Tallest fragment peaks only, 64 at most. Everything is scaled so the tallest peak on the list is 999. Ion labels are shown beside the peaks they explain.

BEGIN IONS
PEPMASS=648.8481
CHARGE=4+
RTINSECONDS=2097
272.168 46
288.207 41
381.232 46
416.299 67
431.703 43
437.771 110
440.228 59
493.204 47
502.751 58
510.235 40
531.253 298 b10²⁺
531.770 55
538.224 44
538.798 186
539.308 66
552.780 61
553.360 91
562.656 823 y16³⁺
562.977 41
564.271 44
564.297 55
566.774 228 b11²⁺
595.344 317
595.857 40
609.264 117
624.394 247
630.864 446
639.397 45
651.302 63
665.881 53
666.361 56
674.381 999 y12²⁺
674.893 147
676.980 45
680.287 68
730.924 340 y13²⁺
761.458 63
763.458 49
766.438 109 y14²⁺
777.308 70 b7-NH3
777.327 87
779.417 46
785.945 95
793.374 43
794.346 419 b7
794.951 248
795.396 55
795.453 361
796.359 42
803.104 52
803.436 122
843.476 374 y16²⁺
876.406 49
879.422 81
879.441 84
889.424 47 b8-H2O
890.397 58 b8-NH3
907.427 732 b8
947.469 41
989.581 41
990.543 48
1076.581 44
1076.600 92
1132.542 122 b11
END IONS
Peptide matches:
* MSAMNMKLGPALKICARINSLKDS, probability 80%
* MSAMNMKLPGALKICARINSLKDS, probability 10%
* NAAGHLDDLPGALSALSDLHAHKLR, probability 5%
Measured neutral mass: 2591.363 Da

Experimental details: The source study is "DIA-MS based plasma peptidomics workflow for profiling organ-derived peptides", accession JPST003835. Organism of origin: Mus musculus. Proteolytic digestion was not part of the sample preparation. Spectra from timsTOF HT.